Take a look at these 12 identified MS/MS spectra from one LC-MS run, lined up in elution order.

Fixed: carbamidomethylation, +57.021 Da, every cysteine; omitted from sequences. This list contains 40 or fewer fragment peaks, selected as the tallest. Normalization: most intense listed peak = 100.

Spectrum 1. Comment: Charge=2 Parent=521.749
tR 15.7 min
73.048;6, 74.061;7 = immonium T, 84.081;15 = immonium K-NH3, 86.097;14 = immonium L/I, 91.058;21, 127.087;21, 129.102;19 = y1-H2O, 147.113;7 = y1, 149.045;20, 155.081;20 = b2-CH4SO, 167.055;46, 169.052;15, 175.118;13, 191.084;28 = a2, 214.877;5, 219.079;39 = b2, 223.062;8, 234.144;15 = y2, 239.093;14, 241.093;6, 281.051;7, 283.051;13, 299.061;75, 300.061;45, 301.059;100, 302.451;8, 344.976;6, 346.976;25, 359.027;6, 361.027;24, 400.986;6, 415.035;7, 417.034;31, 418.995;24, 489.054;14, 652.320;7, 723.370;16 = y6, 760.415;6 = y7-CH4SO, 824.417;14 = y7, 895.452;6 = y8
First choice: M[Oxidation]ATTM[Oxidation]IQSK
Est. probability: 0.99
Order not shown by the fragments: T4-Q7

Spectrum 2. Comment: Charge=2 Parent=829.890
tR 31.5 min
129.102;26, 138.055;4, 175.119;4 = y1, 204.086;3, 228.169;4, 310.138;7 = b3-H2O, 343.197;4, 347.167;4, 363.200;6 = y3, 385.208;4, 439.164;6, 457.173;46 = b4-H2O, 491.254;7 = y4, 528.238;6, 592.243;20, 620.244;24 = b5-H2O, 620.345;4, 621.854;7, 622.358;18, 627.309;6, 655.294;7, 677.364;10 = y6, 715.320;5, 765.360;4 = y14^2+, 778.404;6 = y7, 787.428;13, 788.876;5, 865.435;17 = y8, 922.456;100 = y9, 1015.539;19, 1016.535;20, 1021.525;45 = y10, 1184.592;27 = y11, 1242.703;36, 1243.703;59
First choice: EPTM[Oxidation]YVGSTSVQTSR
Est. probability: 0.99
Order not shown by the fragments: P2-M4, S10-V11, T13-S14

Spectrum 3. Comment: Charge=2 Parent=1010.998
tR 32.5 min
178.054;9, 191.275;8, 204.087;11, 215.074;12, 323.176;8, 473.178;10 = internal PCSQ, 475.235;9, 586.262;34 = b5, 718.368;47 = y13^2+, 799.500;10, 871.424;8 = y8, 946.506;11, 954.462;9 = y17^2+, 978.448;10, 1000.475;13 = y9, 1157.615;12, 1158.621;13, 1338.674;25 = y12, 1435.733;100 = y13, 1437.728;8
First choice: IPCSQPPQIEHGTINSSR
Est. probability: 0.90
Order not shown by the fragments: P2-Q5, P7-I9, H11-R18

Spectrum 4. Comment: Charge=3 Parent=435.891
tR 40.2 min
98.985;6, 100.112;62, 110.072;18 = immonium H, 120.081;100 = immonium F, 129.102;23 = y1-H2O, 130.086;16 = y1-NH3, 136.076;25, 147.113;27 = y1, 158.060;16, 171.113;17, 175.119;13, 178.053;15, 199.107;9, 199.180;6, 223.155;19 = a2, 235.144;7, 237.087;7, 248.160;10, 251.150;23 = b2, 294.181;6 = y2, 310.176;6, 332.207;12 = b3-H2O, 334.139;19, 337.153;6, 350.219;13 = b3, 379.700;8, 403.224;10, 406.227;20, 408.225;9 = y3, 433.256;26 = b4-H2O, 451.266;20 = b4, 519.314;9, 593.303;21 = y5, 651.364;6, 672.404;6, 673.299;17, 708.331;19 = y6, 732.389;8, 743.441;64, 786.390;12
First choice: HIVTFDGQNFK
Est. probability: 0.99
Order not shown by the fragments: H1-I2, G7-Q8

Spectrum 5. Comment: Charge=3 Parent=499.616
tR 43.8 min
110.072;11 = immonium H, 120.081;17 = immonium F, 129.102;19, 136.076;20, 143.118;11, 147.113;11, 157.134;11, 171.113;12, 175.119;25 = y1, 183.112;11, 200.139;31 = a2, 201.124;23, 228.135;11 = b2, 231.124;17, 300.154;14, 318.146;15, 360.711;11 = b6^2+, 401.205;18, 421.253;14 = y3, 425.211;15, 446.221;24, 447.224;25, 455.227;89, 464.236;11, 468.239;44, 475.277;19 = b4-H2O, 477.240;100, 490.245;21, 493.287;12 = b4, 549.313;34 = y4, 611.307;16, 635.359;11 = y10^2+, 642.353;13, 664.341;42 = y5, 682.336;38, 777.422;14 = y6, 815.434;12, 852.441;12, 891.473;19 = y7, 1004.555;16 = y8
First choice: NLKHINIDQFVR
Est. probability: 0.99
Order not shown by the fragments: N1-L2, K3-H4, F10-V11

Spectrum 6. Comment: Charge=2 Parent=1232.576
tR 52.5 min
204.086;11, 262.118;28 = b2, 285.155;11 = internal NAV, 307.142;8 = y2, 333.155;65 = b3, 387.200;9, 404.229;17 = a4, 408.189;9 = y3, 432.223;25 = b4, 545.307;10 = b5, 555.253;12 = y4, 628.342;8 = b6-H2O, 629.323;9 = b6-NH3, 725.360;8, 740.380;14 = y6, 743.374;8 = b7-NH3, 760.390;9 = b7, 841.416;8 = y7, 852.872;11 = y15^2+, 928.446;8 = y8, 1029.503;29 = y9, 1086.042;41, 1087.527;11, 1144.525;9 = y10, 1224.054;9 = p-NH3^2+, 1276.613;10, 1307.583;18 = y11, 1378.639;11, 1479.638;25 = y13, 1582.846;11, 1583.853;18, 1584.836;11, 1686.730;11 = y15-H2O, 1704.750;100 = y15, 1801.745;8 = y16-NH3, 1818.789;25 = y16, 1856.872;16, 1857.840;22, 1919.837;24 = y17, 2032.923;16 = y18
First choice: FNAVLTNPQGDYDTSTGKFTCK
Est. probability: 0.99
Order not shown by the fragments: F1-N2, P8-Q9, G10-D11, G17-K18, C21-K22

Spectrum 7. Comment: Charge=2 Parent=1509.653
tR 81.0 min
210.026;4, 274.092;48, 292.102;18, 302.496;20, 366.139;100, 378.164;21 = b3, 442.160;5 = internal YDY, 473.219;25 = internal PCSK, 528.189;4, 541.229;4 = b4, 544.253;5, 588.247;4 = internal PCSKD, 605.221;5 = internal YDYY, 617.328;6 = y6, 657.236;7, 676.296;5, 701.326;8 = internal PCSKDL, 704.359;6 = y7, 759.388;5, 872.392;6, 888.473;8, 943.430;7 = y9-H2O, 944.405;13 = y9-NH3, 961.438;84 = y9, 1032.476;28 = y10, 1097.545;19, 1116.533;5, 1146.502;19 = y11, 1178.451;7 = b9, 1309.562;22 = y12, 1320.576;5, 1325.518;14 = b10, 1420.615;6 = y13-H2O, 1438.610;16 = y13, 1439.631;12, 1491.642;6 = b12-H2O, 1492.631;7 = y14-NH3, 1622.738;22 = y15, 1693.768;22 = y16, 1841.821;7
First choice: VYDYYETDEFAIAEYNAPCSKDLGNA
Est. probability: 0.90
Order not shown by the fragments: V1-D3, Y5-E9, I12-A13, P18-C19, K21-A26

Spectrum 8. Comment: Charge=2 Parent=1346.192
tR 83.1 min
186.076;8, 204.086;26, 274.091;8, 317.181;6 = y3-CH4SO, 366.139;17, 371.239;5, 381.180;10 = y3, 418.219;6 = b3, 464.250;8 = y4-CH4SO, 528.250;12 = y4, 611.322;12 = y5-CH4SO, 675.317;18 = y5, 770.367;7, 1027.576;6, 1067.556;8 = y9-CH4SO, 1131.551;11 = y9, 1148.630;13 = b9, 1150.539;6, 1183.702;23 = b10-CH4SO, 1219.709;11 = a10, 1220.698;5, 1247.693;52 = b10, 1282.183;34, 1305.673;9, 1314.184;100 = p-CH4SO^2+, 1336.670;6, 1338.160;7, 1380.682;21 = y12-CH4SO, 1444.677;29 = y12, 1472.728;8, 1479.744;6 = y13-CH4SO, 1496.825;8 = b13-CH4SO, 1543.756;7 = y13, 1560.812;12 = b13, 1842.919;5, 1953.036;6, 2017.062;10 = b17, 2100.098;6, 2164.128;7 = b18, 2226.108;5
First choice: FNRPFLM[Oxidation]IIVPTDTQNIFFM[Oxidation]SK
Est. probability: 0.90
Order not shown by the fragments: F1-R3, P4-I9, P11-D13, T14-I17, M20-K22

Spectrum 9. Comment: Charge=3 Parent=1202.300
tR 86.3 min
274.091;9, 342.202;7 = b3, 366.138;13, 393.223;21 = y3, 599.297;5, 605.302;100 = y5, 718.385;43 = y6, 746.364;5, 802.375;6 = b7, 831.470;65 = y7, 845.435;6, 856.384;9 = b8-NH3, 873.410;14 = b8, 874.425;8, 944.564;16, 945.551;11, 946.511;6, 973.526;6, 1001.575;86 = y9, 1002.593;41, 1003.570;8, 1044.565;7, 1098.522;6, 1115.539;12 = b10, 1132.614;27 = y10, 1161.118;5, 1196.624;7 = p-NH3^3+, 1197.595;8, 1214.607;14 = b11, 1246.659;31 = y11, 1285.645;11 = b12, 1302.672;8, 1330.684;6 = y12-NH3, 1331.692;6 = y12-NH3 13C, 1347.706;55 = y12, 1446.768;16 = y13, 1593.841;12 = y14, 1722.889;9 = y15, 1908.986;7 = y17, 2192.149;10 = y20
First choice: LEVANM[Oxidation]QAELVAKPSVSVEFVTNMGIIIPDFAR
Est. probability: 0.99
Order not shown by the fragments: L1-V3, A4-Q7, E9-L10, P14-V16, S17-V18, G25-I26, P29-D30, F31-R33

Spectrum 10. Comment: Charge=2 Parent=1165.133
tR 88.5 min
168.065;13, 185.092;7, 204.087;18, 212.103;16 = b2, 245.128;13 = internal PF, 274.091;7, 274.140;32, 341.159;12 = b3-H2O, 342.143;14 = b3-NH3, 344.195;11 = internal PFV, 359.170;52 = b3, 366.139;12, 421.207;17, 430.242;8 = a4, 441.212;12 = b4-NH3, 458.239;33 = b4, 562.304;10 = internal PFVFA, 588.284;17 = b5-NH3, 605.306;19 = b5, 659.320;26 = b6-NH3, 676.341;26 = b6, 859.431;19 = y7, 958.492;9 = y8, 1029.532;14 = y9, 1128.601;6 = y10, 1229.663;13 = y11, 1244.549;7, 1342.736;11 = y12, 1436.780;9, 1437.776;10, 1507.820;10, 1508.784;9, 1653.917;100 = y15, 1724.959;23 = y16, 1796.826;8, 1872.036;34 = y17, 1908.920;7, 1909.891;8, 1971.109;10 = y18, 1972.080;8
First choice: NPFVFAPTLLTVAVHFEEVAK
Est. probability: 0.99
Order not shown by the fragments: N1-P2, P7-L9, H15-K21
Apparently also in the isolation window: GHIYQGSEADSVFSGFLIFPSA (2+), giving y3 274.140, y4 421.207, b12 1244.549, b18 1908.920

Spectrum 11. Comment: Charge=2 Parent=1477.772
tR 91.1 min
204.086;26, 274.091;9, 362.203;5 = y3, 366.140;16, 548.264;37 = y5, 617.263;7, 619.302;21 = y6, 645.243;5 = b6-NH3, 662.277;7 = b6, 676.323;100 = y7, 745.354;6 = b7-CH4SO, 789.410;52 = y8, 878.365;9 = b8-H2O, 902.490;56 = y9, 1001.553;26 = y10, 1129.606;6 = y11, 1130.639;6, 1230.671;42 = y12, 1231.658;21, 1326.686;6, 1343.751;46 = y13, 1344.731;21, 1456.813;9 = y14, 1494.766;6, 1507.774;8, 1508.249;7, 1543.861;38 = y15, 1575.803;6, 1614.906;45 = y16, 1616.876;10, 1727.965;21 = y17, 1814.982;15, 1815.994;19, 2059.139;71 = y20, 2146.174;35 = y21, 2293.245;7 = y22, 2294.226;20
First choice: VETNM[Oxidation]AFSPFSIASLLTQVLLGAGENTK
Est. probability: 0.90
Order not shown by the fragments: V1-A6, P9-S11, G24-E25, N26-K28

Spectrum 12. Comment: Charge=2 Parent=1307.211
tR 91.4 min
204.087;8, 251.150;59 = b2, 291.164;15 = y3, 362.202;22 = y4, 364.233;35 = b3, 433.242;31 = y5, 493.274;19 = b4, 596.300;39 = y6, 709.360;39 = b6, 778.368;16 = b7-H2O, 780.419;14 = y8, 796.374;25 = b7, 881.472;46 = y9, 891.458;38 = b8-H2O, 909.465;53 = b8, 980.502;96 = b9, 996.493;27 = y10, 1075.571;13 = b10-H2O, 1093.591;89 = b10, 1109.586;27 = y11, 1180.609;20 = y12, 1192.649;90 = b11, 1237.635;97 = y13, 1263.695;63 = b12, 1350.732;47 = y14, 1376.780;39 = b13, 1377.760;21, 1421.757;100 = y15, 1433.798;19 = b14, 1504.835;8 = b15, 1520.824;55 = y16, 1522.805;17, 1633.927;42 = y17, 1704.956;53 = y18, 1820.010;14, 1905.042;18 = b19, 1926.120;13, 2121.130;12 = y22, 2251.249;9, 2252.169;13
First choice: LHLETDSLALVALGALDTALYAAGSK
Est. probability: 0.99
Order not shown by the fragments: L1-H2, T5-D6, G24-K26

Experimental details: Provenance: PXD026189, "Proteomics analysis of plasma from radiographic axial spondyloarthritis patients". Sample organism: Homo sapiens. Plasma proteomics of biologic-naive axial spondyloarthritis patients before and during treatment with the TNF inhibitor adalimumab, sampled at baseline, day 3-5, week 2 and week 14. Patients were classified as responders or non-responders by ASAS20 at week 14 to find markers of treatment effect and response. The sample: material: depleted plasma; treatment: adalimumab; clinical group: axial spondyloarthritis, non-responder. Proteolysis was carried out with trypsin. The instrument used was Q Exactive HF.